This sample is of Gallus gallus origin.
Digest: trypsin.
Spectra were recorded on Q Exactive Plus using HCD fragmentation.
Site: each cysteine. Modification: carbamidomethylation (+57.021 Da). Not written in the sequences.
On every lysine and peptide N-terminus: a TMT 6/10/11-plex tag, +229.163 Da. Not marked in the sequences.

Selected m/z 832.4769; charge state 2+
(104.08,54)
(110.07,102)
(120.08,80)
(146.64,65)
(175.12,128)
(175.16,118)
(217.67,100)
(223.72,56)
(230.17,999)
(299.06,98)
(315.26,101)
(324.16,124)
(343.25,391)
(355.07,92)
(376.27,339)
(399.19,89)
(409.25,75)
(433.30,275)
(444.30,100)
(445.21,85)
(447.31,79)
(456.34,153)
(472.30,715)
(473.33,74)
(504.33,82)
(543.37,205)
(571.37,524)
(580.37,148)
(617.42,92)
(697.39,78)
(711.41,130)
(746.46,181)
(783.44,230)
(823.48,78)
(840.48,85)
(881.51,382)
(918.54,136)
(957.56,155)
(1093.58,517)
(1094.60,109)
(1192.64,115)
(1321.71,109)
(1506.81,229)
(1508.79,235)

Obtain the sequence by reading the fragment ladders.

The 2+ precursor ion, m/z 832.4769, has neutral mass 1662.939 Da.

y series, C-terminal end first, starting from the mass of water plus a proton (19.018):
y1 376.27: +357.25 = K(+229.16)
y2 433.30: +57.03 = G
y3 580.37: +147.07 = F
y4 711.41: +131.04 = M
y6 881.51: +170.10 = possibly A + V, or G + L/I
y8 1093.58: +212.07 = possibly D + P
y9 1192.64: +99.06 = V
Subtract the last y ion from the whole peptide (MH+): 471.31 = possibly E + L/I, after taking off the terminal +229.16

Series: b; read from: N-terminus; start: a proton (1.007):
b1 343.25: +342.24 = L/I with the terminal +229.16
b2 472.30: +129.05 = E
b3 571.37: +99.07 = V
b5 783.44: +212.07 = possibly D + P
b6 840.48: +57.04 = G

Given the precursor mass, the b ion at 840.48 and the y ion at 711.41 break bonds that are 113.06 apart: L/I

Putting the steps together: LEV(212.07 Da)GLMFGK. This is not a full sequence. Leu and Ile weigh the same, so both are written L.

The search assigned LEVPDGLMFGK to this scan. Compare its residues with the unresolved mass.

- PD: calculated 212.080, observed 212.07
Whole peptide: calculated 1662.942 Da, measured 1662.939.

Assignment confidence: secure, 99%
Assigned peaks: 230.17 is cleaved tag | 472.30 is b2 | 571.37 is b3 | 1093.58 is y8 | 343.25 is b1 | 881.51 is y6 | 376.27 is y1 | 433.30 is y2 | 783.44 is b5 | 543.37 is a3 | 580.37 is y3 | 711.41 is y4 | 1192.64 is y9 | 1321.71 is y10 | 315.26 is a1 | 444.30 is a2 | 840.48 is b6 | 120.08 is imm F | 823.48 is p-H2O(2+)